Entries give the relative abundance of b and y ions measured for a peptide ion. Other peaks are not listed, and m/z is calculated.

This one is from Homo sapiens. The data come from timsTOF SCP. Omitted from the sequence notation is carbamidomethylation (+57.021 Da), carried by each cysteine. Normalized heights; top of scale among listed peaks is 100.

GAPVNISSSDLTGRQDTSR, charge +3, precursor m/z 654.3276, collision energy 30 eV
-----
325.19 : 39 [b4]
363.20 : 59 [y3]
439.23 : 35 [b5]
460.73 : 43 [y8 2+]
517.27 : 66 [y9 2+]
552.31 : 59 [b6]
618.30 : 41 [y11 2+]
639.35 : 29 [b7]
661.82 : 34 [y12 2+]
705.33 : 100 [y13 2+]
726.38 : 18 [b8]
761.88 : 32 [y14 2+]
762.39 : 48 [y6]
818.90 : 89 [y15 2+]
819.41 : 74 [y7]
868.43 : 39 [y16 2+]
916.96 : 99 [y17 2+]
-----

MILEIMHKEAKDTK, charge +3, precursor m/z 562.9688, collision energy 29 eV
-----
246.14 : 100 [y4 2+]
478.76 : 26 [y8 2+]
487.26 : 51 [b4]
544.28 : 69 [y9 2+]
562.32 : 25 [y5]
665.35 : 69 [y11 2+]
691.36 : 11 [y6]
721.89 : 67 [y12 2+]
778.43 : 78 [y13 2+]
956.52 : 39 [y8]
-----

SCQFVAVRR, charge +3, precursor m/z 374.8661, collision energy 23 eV
-----
300.70 : 100 [y5 2+]
430.29 : 54 [y3]
438.26 : 78 [y7 2+]
501.33 : 42 [y4]
600.39 : 75 [y5]
747.46 : 57 [y6]
-----

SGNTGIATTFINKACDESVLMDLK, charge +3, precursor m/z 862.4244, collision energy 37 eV
-----
259.10 : 58 [b3]
260.20 : 81 [y2]
360.15 : 81 [b4]
375.22 : 70 [y3]
417.17 : 45 [b5]
506.26 : 39 [y4]
530.26 : 74 [b6]
601.29 : 46 [b7]
619.35 : 54 [y5]
653.34 : 92 [b13 2+]
702.34 : 100 [b8]
718.42 : 35 [y6]
761.87 : 43 [y13 2+]
768.88 : 58 [b15 2+]
803.39 : 57 [b9]
805.45 : 46 [y7]
818.41 : 73 [y14 2+]
826.39 : 67 [b16 2+]
934.49 : 37 [y8]
942.47 : 73 [y16 2+]
950.46 : 31 [b10]
992.99 : 22 [y17 2+]
1028.51 : 37 [y18 2+]
1049.52 : 26 [y9]
1085.05 : 40 [y19 2+]
1113.56 : 43 [y20 2+]
-----

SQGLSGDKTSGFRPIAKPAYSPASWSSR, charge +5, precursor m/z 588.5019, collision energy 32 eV
-----
273.12 : 40 [b3]
349.18 : 38 [y3]
386.20 : 15 [b4]
395.70 : 80 [y7 2+]
473.24 : 30 [b5]
481.23 : 43 [b10 2+]
535.26 : 54 [y4]
556.26 : 58 [y10 2+]
622.29 : 90 [y5]
668.84 : 71 [y12 2+]
693.33 : 61 [y6]
773.38 : 34 [b8]
790.38 : 100 [y7]
809.42 : 31 [y15 2+]
877.42 : 36 [y8]
887.47 : 6 [y16 2+]
914.49 : 29 [b18 2+]
1040.48 : 9 [y9]
-----

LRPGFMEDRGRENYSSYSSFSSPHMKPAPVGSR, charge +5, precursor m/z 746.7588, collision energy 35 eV
-----
406.24 : 30 [y8 2+]
471.76 : 16 [y9 2+]
515.29 : 15 [y5]
586.33 : 15 [y6]
588.82 : 3 [y11 2+]
675.85 : 24 [y13 2+]
683.38 : 100 [y7]
702.38 : 13 [b6]
749.39 : 26 [y14 2+]
779.88 : 41 [b13 2+]
811.48 : 6 [y8]
831.42 : 17 [b7]
836.42 : 17 [y16 2+]
904.93 : 12 [b15 2+]
942.52 : 8 [y9]
1029.98 : 15 [b17 2+]
1079.58 : 9 [y10]
-----